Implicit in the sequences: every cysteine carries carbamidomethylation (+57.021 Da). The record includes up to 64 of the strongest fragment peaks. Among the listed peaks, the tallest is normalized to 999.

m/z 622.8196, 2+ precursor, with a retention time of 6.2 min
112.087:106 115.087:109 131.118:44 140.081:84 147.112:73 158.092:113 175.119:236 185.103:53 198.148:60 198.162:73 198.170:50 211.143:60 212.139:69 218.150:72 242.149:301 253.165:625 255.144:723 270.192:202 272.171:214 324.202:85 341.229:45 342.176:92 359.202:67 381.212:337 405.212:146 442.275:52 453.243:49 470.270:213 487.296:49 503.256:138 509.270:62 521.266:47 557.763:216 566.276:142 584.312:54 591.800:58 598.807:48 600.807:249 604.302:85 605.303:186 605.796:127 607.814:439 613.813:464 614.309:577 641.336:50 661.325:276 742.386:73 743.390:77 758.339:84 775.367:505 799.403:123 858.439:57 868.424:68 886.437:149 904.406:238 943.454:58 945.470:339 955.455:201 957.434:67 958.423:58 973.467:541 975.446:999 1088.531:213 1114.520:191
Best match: IRAENGTGSSPR
Match probability: 0.99
Modified residues: none; Chemical formula: C49H85N19O19; Monoisotopic mass: 1243.6269 Da; Error: -1.8 ppm; Explained intensity: 73%; Source protein: Exosome complex component RRP46 (EXOSC5, Q9NQT4); Location: 11-22; Measured neutral mass: 1243.625 Da; Order taken from the database: none
Assignments:
112.087 106 imm. R-NH3
115.087 109 unknown
131.118 44 unknown
140.081 84 unknown
147.112 73 unknown
158.092 113 y1-NH3
175.119 236 y1
185.103 53 unknown
198.148 60 unknown
198.162 73 unknown
198.170 50 unknown
211.143 60 unknown
212.139 69 unknown
218.150 72 unknown
242.149 301 unknown
253.165 625 b2-NH3
255.144 723 y2-NH3
270.192 202 b2
272.171 214 y2
324.202 85 b3-NH3
341.229 45 b3
342.176 92 y3-NH3
359.202 67 y3
381.212 337 unknown
405.212 146 unknown
442.275 52 a4
453.243 49 b4-NH3
470.270 213 b4
487.296 49 unknown
503.256 138 y5
509.270 62 unknown
521.266 47 unknown
557.763 216 y11-NH3(2+)
566.276 142 y11(2+)
584.312 54 b5
591.800 58 unknown
598.807 48 unknown
600.807 249 unknown
604.302 85 y6
605.303 186 unknown
605.796 127 unknown
607.814 439 unknown
613.813 464 prec-H2O(2+)
614.309 577 prec-NH3(2+)
641.336 50 b6
661.325 276 y7
742.386 73 b7
743.390 77 unknown
758.339 84 y8-NH3
775.367 505 y8
799.403 123 b8
858.439 57 a9
868.424 68 b9-H2O
886.437 149 b9
904.406 238 y9
943.454 58 unknown
945.470 339 a10
955.455 201 b10-H2O
957.434 67 y10-H2O
958.423 58 y10-NH3
973.467 541 b10
975.446 999 y10
1088.531 213 unknown
1114.520 191 y11-NH3

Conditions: The biological material was derived from Homo sapiens. The sample: strain: HEK293; material: cells; extract: total proteome; method: SILAC labelling; fraction: 02. Peptides were generated by digestion with trypsin. Method used for fragmentation: HCD.